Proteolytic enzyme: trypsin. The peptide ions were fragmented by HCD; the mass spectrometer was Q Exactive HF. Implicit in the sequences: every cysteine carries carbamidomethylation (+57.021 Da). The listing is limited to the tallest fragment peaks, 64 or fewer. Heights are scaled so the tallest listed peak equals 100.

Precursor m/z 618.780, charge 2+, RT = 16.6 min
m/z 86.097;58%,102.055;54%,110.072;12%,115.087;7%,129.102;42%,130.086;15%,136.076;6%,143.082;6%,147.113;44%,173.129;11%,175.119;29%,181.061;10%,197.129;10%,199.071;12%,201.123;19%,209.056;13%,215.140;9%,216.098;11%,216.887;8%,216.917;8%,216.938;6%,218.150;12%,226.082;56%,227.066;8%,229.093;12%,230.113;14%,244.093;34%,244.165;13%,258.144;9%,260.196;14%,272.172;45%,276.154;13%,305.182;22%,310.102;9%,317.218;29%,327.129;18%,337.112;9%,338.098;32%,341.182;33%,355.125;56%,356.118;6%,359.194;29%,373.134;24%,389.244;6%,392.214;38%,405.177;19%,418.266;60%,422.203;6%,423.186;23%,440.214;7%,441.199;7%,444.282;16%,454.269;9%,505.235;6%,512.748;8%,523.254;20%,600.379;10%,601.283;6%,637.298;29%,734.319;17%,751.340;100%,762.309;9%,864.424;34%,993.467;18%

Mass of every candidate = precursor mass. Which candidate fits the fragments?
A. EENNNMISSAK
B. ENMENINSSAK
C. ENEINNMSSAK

Answer: C
Per candidate, the matched b and y ions number 6 for A, 6 for B and 11 for C.

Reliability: near certain, 99%
Marked peaks:
86.097,Imm-L/I
102.055,a1
129.102,y1-H2O
130.086,y1-NH3
147.113,y1
201.123,y2-NH3
216.098,a2
218.150,y2
226.082,b2-H2O
227.066,b2-NH3
229.093,internal NN
244.093,b2
305.182,y3
355.125,b3-H2O
373.134,b3
392.214,y4
523.254,y5
637.298,y6
734.319,y7-NH3
751.340,y7
864.424,y8
993.467,y9